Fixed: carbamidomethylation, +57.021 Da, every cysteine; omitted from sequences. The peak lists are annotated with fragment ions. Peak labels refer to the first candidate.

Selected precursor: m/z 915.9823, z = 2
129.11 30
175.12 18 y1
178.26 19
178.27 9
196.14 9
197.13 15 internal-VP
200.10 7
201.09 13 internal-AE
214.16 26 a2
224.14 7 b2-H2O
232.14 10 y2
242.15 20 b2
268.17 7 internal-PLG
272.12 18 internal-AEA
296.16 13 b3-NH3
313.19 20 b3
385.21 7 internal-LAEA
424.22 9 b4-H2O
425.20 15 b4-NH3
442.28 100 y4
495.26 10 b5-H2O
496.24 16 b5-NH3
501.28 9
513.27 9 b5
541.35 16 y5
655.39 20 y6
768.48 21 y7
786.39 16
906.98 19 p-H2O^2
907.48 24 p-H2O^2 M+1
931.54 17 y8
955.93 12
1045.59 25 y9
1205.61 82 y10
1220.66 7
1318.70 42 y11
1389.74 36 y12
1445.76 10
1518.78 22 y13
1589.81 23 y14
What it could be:
1. QLAEAICNYLNVPLGR, 0.99
Molecular formula: C80H131N23O24S
Theoretical neutral mass: 1829.9458 Da
Intensity explained: 84%
Bond coverage: 13 of 15
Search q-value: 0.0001
Organism: Rhizobium etli
Stretches of unproven order: Q1-L2, P13-L14

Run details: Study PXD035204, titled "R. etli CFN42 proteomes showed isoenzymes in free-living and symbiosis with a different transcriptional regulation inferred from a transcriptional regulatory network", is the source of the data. Sampled organism(s): Rhizobium etli CFN 42. Cleavage enzyme: trypsin. Recorded with HCD fragmentation (instrument: LTQ).